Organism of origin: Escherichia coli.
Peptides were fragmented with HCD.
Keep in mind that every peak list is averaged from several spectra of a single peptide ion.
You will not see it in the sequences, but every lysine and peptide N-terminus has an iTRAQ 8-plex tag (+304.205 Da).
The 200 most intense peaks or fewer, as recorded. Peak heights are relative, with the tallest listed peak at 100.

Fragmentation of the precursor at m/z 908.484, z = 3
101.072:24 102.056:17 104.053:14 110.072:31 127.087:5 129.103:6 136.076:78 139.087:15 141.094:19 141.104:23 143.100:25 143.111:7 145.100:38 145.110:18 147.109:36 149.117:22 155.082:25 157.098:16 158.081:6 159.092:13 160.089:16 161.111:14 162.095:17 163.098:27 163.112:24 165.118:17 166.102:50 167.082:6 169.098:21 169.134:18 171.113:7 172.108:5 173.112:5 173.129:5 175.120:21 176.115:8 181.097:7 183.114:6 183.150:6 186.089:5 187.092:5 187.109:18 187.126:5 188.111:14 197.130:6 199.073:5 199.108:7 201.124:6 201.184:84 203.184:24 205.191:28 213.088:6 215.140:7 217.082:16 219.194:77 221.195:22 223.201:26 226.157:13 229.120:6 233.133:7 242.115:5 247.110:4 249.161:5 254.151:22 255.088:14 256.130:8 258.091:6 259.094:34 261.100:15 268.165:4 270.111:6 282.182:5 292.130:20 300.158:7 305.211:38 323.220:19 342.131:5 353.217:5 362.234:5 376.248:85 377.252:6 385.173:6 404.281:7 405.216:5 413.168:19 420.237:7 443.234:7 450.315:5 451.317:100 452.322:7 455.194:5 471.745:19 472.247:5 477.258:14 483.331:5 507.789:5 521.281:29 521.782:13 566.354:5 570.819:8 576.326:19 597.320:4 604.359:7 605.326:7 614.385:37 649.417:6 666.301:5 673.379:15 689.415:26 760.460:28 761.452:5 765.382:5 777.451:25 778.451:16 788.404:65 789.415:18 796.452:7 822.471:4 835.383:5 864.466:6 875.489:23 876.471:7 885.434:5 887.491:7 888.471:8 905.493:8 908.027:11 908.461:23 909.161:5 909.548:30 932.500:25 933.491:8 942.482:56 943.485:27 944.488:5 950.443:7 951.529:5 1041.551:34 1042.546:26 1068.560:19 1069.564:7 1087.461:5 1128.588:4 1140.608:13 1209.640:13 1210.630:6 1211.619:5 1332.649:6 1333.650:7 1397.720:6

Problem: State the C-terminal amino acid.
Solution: Lysine, symbol K.

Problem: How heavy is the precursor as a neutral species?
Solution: With 1.00728 as the proton mass, (m/z − 1.00728) × 3 = 2722.430 Da.

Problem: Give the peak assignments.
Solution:
101.072: imm(Q)
102.056: imm(E)
136.076: imm(Y)
226.157: y1^2
254.151: internal PGV
270.111: internal DPG
305.211: intact tag
342.131: internal EDP
353.217: internal PGVV
376.248: b1
377.252: b1 13C
405.216: internal IYQ
413.168: internal PAED
451.317: y1
452.322: y1 13C
455.194: internal YQY
614.385: y2
673.379: b4
777.451: y3
778.451: y3 13C
788.404: b5
789.415: b5 13C
887.491: y4-H2O
888.471: y4-NH3
905.493: y4
942.482: b7
943.485: b7 13C
944.488: b7 13C2
1041.551: b8
1042.546: b8 13C
1068.560: y5
1069.564: y5 13C
1140.608: b9
1209.640: b10-H2O
1210.630: b10-H2O 13C
1211.619: b10-H2O 13C2
1397.720: y8

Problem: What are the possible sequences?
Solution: {"APAEDPGVVSVSEIYQYYK": 0.99}

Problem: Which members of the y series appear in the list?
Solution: y1, y2, y3, y4, y5 and y8.

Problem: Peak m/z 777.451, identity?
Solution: mz=777.451; ion=y3; description=the last 3 residues (YYK), charge 1+

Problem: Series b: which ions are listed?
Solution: b1, b4, b5, b7, b8 and b9.

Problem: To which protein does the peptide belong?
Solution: Transaldolase B (talB, P0A870), residues 196 to 214.